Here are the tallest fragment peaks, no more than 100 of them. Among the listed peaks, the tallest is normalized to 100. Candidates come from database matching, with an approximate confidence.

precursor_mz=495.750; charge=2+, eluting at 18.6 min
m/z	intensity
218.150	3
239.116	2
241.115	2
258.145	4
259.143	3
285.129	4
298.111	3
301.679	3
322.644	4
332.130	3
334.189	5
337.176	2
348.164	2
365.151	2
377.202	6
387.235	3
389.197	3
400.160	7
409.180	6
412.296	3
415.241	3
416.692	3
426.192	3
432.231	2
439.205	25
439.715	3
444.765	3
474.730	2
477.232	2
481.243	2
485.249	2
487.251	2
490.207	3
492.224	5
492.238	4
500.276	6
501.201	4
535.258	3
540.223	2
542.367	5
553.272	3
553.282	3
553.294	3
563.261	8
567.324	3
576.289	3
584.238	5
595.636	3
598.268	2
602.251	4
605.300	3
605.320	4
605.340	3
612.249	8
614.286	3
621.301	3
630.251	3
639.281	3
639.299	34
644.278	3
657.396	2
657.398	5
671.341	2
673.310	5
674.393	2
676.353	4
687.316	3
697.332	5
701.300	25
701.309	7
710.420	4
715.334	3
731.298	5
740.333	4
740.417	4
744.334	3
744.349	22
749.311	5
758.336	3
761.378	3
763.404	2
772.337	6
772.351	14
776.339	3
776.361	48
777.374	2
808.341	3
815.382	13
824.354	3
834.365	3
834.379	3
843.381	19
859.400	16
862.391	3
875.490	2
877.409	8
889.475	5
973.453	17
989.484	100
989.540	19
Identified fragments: 776.361: y6, 639.299: y5, 439.205: y7++, 859.400: y7-H2O, 877.409: y7, 400.160: HFD internal, 377.202: y3, 334.189: b3-H2O, 492.224: y4, 697.332: b6-H2O, 258.145: y2-H2O, 758.336: y6-H2O, 614.286: b5, 715.334: b6
Potential peptides:
#1 ITHFDTEK - near certain, 99%
Mods: none
Share of listed intensity explained: 26%
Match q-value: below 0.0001
Order taken from the database: E7-K8

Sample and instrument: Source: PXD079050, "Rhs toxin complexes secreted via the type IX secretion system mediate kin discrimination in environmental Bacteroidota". The sample was obtained from Chryseobacterium nematophagum. Conditions of this sample: material: culture supernatant (secreted proteins); time: overnight culture; extract: TCA precipitation. The proteins were cleaved with trypsin. These spectra were measured on timsTOF HT.